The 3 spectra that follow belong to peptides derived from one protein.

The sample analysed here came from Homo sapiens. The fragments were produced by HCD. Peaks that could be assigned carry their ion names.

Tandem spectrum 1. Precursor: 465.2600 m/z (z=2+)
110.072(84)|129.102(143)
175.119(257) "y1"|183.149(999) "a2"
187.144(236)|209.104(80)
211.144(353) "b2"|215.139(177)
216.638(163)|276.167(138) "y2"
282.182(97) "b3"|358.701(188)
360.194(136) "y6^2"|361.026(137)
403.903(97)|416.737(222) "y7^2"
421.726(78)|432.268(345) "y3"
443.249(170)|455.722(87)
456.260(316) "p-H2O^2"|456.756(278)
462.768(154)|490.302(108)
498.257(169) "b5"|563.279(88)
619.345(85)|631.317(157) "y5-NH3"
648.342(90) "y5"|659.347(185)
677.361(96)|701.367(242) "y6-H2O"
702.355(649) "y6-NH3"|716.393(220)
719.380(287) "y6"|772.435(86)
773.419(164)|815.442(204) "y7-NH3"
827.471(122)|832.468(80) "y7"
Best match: PIATDRTR (very likely)

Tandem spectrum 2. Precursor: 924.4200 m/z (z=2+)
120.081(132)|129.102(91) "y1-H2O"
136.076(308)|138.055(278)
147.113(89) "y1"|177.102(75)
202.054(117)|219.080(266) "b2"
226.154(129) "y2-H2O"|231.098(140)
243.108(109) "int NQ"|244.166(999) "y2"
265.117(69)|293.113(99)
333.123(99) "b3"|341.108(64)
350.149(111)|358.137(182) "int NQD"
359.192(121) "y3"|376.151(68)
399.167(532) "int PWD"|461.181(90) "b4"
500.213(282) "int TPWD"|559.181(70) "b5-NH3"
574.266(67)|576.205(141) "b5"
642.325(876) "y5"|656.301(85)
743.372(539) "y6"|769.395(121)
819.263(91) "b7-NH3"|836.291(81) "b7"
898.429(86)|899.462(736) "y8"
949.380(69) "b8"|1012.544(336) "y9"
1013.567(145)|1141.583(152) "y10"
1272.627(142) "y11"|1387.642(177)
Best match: AM(+15.99)NQDMEIGVTPWDPK (near certain)

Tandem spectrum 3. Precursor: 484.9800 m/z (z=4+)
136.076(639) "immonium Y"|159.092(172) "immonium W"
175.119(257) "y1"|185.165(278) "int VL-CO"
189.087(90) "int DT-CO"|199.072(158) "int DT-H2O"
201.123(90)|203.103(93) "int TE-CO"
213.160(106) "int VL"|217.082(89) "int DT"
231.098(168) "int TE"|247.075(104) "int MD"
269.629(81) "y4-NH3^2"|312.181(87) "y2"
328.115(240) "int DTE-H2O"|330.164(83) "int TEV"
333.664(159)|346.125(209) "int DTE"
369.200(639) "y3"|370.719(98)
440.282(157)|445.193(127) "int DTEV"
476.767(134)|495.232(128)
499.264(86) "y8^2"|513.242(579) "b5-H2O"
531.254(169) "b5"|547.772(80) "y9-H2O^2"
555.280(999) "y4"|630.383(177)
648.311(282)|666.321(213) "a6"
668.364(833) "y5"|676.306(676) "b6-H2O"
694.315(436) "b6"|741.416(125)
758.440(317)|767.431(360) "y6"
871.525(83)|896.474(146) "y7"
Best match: Q(+0.98)ARSSYMDTEVLWGHR (near certain)

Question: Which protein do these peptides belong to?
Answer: G protein-activated inward rectifier potassium channel 4 (KCNJ5, P48544).

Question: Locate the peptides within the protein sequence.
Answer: AMNQDMEIGVTPWDPK (8-23), PIATDRTR (34-41), QARSSYMDTEVLWGHR (317-332).

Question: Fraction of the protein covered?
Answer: 40/419 residues (10%).